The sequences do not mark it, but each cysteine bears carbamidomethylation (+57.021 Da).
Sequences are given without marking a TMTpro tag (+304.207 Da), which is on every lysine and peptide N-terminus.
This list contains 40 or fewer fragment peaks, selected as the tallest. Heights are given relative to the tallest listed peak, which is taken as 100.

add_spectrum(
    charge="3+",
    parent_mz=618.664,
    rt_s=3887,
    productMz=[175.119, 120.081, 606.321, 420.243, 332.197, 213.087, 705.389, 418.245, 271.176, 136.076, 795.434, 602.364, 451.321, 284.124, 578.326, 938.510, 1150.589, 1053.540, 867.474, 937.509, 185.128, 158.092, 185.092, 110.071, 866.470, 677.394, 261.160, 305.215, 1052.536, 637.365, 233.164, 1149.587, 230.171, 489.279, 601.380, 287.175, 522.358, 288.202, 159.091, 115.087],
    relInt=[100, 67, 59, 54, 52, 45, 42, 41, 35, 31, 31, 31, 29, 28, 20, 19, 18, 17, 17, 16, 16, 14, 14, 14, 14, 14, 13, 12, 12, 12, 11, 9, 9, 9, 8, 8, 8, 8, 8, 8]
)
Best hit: DWVPDAAGTSLYVR
Conf.: very strong, 99%
Calculated monoisotopic mass: 1852.9644 Da
Share of listed intensity explained: 57%
Bond coverage: 9 of 13
Organism: Homo sapiens
Precursor neutral mass: 1852.970 Da
Peak identities: 136.076 (imm(Y)); 158.092 (y1-NH3); 159.091 (imm(W)); 175.119 (y1); 185.092 (int(PD-CO)); 213.087 (int(PD)); 284.124 (int(PDA)); 305.215 (cleaved tag); 420.243 (b1); 578.326 (a2); 606.321 (b2); 637.365 (y5); 677.394 (a3); 705.389 (b3); 795.434 (y7); 866.470 (y8); 937.509 (y9); 938.510 (y9 13C); 1052.536 (y10); 1149.587 (y11)

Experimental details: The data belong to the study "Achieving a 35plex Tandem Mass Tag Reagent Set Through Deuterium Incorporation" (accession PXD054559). Sample organism: Homo sapiens. Experimental condition: material: cells. The digesting enzyme was trypsin. Note that fragmentation was by HCD.